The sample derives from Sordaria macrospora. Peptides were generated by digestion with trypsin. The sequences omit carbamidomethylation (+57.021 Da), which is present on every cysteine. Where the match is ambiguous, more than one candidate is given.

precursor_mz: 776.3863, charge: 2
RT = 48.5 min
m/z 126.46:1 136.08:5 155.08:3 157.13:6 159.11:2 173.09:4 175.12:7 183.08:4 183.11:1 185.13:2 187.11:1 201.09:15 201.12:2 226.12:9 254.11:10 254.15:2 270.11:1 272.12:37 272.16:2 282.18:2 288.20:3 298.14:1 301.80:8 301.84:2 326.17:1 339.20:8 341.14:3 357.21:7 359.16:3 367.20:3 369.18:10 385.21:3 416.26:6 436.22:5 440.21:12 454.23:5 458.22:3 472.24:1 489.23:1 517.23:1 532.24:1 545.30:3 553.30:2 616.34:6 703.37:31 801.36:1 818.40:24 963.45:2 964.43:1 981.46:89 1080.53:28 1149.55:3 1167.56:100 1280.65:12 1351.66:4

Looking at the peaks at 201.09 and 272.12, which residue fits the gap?
The distance between the peaks is 71.03, which fits the residue mass of alanine (A), 71.04.

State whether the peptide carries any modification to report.
None to report.

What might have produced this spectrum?
EAAISVYDSAEQLR
Probability: 0.99

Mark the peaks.
136.08 is imm Y, 157.13 is int(AI-CO), 159.11 is int(SV-CO), 173.09 is a2, 175.12 is y1, 183.08 is b2-H2O, 183.11 is int(IS-H2O), 185.13 is int(AI), 187.11 is int(SV), 201.09 is b2, 201.12 is int(IS), 254.11 is b3-H2O, 254.15 is int(AIS-H2O), 272.12 is b3, 272.16 is int(AIS), 288.20 is y2, 357.21 is a4, 367.20 is b4-H2O, 385.21 is b4, 416.26 is y3, 454.23 is b5-H2O, 472.24 is b5, 545.30 is y4, 553.30 is b6-H2O, 616.34 is y5, 703.37 is y6, 801.36 is y7-NH3, 818.40 is y7, 963.45 is y8-H2O, 964.43 is y8-NH3, 981.46 is y8, 1080.53 is y9, 1149.55 is y10-H2O, 1167.56 is y10, 1280.65 is y11

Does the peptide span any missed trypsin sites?
No.